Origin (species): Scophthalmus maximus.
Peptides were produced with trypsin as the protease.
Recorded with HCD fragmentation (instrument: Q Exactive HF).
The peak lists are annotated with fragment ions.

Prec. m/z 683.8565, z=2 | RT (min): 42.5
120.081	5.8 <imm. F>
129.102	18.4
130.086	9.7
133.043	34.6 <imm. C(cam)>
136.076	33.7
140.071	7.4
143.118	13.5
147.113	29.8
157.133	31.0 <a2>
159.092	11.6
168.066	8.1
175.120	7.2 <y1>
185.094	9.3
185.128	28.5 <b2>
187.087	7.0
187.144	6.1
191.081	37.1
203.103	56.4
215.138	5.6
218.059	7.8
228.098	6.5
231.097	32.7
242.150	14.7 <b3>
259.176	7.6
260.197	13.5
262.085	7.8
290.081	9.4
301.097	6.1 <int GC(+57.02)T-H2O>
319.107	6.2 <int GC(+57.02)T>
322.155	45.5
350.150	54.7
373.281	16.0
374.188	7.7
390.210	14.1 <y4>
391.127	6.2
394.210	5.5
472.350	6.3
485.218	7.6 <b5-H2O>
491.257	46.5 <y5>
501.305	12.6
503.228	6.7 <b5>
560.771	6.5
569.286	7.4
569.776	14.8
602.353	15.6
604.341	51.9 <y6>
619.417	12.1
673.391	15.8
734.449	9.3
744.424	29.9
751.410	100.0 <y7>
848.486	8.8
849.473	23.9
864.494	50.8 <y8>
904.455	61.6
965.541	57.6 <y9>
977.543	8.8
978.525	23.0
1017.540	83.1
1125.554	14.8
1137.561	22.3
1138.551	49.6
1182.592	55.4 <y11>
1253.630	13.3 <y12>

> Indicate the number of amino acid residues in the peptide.
The peptide is 13 residues long.

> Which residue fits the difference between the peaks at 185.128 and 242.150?
The step is 57.022; glycine (G) has residue mass 57.021 and matches it.

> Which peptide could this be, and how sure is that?
LAGC(+57.02)TLFITGASR, 90%
Likely also present: YWLC(+57.02)AATGPSIK/2 at m/z 683.85, with y1 147.11, y2 260.20, b2 350.15, y5 501.31, y6 602.35, y7 673.39, y8 744.42, y9 904.46, y10 1017.54